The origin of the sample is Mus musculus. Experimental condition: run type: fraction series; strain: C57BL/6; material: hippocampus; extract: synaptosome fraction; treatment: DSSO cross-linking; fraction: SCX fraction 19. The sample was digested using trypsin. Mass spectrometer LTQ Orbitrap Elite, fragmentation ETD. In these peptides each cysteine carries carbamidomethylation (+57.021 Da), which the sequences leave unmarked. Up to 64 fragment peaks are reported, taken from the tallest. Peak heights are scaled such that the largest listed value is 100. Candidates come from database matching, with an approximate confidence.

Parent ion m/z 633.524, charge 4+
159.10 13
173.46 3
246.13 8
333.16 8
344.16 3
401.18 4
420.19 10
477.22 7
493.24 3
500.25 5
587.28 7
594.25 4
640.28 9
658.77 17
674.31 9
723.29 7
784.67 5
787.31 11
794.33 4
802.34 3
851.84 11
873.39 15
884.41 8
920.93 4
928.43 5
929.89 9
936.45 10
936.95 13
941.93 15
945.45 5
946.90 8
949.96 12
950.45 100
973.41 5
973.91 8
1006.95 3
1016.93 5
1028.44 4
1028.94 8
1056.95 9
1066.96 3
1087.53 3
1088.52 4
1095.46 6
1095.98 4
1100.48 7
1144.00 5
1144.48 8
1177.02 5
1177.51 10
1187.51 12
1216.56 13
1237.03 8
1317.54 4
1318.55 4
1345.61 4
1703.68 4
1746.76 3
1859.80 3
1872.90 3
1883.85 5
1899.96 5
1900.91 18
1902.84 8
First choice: YYGVSSRDAAEEDERM(+15.99)YGSSSR (confident, 99%)
Backbone bonds with an ion: 18 of 21
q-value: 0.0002
Species: Mus musculus
Residues whose order the peaks leave open: D13-R15
Peaks accounted for: 159.10 -> z1; 246.13 -> z2; 333.16 -> z3; 344.16 -> c2; 401.18 -> c3; 420.19 -> z4; 477.22 -> z5; 500.25 -> c4; 587.28 -> c5; 594.25 -> z10(2+); 640.28 -> z6; 658.77 -> z11(2+); 674.31 -> c6; 723.29 -> z12(2+); 784.67 -> z21(3+); 787.31 -> z7; 794.33 -> z14(2+); 851.84 -> z15(2+); 873.39 -> c15(2+); 929.89 -> z16(2+); 945.45 -> c8; 946.90 -> c16(2+); 973.41 -> z17(2+); 973.91 -> z17(2+)+i; 1016.93 -> z18(2+); 1028.44 -> c17(2+); 1028.94 -> c17(2+)+i; 1056.95 -> c18(2+); 1087.53 -> c10; 1100.48 -> c19(2+); 1144.00 -> c20(2+); 1187.51 -> z10; 1216.56 -> c11; 1317.54 -> z11+1; 1318.55 -> z11+1+i; 1345.61 -> c12; 1703.68 -> z15+1